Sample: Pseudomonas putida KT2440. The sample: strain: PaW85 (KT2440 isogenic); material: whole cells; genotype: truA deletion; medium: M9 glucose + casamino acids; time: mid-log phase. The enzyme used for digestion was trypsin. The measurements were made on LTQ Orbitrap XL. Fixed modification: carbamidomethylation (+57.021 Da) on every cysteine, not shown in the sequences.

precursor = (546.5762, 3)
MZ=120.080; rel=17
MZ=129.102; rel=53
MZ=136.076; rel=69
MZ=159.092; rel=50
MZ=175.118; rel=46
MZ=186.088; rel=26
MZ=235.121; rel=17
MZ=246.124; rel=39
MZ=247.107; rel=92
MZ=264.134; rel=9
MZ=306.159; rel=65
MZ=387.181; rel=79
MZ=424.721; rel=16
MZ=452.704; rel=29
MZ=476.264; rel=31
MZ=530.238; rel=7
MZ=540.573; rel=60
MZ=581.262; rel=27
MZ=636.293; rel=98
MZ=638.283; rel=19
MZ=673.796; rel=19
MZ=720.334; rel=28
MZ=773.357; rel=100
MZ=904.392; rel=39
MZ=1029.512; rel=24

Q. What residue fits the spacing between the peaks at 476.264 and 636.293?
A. The gap equals 160.029 and corresponds to cysteine (C) with carbamidomethylation, which has a residue mass of 160.031.

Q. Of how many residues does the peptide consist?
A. 13 residues long.

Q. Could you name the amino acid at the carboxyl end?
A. Arginine, symbol R.

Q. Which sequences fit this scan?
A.
#1 QYANAWMHCGMIR, probability 99%

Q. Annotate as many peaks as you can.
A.
ion	m/z
y6	773.357
y5	636.293
y6++	387.181
immonium Y	136.076
parent-H2O+++	540.573
immonium W	159.092
y1	175.118
y7	904.392
y4	476.264
y7++	452.704
y9++	581.262
internal AN	186.088
y11++	673.796
y10++	638.283
a2	264.134
b5-H2O	530.238

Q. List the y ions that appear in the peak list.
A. y1, y4, y5, y6, y7, y9, y10 and y11.

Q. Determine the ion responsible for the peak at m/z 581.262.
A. It is y9++ at m/z 581.262: the last 9 residues (AWMHCGMIR), charge 2+.

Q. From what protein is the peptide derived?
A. Cysteine--tRNA ligase (cysS, Q88IU4), residues 249 to 261.